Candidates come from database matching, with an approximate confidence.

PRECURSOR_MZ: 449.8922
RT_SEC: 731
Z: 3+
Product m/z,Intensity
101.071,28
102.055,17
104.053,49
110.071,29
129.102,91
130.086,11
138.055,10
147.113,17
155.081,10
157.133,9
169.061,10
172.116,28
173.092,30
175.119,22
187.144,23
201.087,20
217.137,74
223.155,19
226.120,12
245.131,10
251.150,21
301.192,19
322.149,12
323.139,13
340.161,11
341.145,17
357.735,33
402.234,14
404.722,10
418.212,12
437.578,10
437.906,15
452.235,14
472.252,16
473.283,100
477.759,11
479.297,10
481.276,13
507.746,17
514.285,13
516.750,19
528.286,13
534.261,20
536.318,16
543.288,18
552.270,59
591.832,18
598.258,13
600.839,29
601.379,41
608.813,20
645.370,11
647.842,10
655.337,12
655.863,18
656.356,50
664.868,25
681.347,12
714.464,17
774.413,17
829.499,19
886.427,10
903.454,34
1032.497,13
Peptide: MLAEEEERVNK
P(correct): 99%
Formula: C55H94N16O21S
Mass error: +3.5 ppm
Explained intensity: 34%
Cleavages seen: 7 of 10
From protein: HlyD family efflux transporter periplasmic adaptor subunit (Amuc_0694, B2UPZ6)
Position in protein: 137-147
Neutral mass: 1346.655 Da
Matched peaks: y1-H2O at 129.102, a2 at 217.137, y9++ at 552.270, immonium M at 104.053, y7 at 903.454, y10++ at 608.813, y8++ at 516.750, immonium E at 102.055, y1 at 147.113, y6 at 774.413, y8-H2O++ at 507.746, y7++ at 452.235, y8 at 1032.497, y5 at 645.370, y1-NH3 at 130.086, b2 at 245.131, y7-NH3 at 886.427

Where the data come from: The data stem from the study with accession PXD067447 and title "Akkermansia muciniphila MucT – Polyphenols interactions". The biological material was derived from Akkermansia muciniphila ATCC BAA-835. Experimental condition: strain: MucT (ATCC BAA-835); material: cells; medium: basal medium; treatment: vehicle control; time: 21 h. Digestion of the proteins employed trypsin. The mass spectrometer used was Orbitrap Exploris 480, with HCD as the fragmentation method.